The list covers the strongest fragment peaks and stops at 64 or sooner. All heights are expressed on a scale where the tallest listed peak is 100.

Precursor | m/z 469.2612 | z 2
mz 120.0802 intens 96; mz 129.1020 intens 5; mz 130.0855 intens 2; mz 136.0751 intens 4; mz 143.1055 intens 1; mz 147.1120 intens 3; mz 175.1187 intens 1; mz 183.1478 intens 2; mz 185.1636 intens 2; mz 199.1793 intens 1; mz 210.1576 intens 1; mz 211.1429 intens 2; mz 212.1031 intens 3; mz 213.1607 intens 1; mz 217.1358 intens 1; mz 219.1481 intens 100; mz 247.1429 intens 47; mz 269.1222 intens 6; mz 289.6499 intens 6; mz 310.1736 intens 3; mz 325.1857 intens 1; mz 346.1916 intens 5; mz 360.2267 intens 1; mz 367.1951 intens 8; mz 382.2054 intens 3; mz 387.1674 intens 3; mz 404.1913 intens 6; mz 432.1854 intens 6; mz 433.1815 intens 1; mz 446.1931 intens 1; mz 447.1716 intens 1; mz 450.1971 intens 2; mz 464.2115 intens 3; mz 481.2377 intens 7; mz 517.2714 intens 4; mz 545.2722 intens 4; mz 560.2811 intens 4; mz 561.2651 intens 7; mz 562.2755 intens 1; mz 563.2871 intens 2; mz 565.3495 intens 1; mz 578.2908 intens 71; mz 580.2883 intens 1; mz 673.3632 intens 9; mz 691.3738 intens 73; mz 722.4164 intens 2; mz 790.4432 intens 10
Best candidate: FVLPNGYK (0.99)
Modifications: none
Chemical formula: C46H68N10O11
Theoretical neutral mass: 936.5069 Da
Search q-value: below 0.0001
Observed mass: 936.508 Da
Order taken from the database: none
Interpreted peaks: 147.1120 y1 | 310.1736 y2 | 367.1951 y3 | 481.2377 y4 | 578.2908 y5 | 289.6499 y5++ | 691.3738 y6 | 346.1916 y6++ | 790.4432 y7 | 247.1429 b2 | 360.2267 b3 | 129.1020 y1-H2O | 130.0855 y1-NH3 | 464.2115 y4-NH3 | 561.2651 y5-NH3 | 219.1481 a2 | 183.1478 int(LP-CO) | 185.1636 int(VL-CO) | 211.1429 int(LP) | 212.1031 int(PN) | 213.1607 int(VL) | 269.1222 int(PNG) | 325.1857 int(LPN) | 382.2054 int(LPNG) | 432.1854 int(PNGY) | 120.0802 immonium F | 136.0751 immonium Y

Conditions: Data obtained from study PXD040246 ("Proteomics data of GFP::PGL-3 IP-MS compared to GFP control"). Organism of origin: Caenorhabditis elegans. Recorded for this sample: material: embryos; treatment: heat stress (26 °C); extract: GFP-Trap immunoprecipitation. Proteins were subjected to digestion with trypsin. Instrument = Orbitrap Exploris 480; fragmentation = HCD.